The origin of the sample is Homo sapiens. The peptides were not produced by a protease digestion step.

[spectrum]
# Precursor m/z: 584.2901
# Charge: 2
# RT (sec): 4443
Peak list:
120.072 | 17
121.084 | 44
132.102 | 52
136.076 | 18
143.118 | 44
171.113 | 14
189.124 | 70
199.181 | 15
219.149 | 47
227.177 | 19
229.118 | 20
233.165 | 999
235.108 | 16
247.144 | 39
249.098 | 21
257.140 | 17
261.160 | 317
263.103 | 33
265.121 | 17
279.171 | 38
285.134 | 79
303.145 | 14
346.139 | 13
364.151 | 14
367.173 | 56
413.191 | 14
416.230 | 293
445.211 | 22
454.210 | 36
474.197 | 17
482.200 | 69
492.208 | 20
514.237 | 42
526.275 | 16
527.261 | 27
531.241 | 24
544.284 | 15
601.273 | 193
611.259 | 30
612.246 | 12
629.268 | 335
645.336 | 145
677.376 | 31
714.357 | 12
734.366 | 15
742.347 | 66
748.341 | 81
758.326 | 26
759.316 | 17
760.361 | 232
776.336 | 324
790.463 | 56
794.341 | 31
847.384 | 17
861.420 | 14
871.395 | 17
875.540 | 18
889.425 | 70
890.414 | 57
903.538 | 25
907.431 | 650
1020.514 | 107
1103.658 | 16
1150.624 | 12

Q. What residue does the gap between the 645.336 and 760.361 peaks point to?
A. The spacing of 115.025 matches aspartate (D), whose residue mass is 115.027.

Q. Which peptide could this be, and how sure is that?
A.
1. FLFDTQHFI	near certain, 99%

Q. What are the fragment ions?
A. 132.10 y1, 233.17 a2, 235.11 internal FD-CO, 257.14 internal HF-CO, 261.16 b2, 263.10 internal FD, 279.17 y2, 285.13 internal HF, 346.14 internal FDT-H2O, 364.15 internal FDT, 367.17 internal TQH, 413.19 internal QHF, 416.23 y3, 445.21 b7^2, 482.20 internal DTQH, 492.21 internal FDTQ, 526.28 y4-H2O, 527.26 y4-NH3, 544.28 y4, 645.34 y5, 742.35 y6-H2O, 760.36 y6, 861.42 a7, 889.43 b7, 890.41 y7-NH3, 907.43 y7, 1020.51 y8

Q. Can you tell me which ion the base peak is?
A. mz=233.165; ion=a2; description=the first 2 residues (FL), charge 1+, minus CO

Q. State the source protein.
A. HEAT repeat-containing protein 1 (HEATR1, Q9H583), residues 2003 to 2011.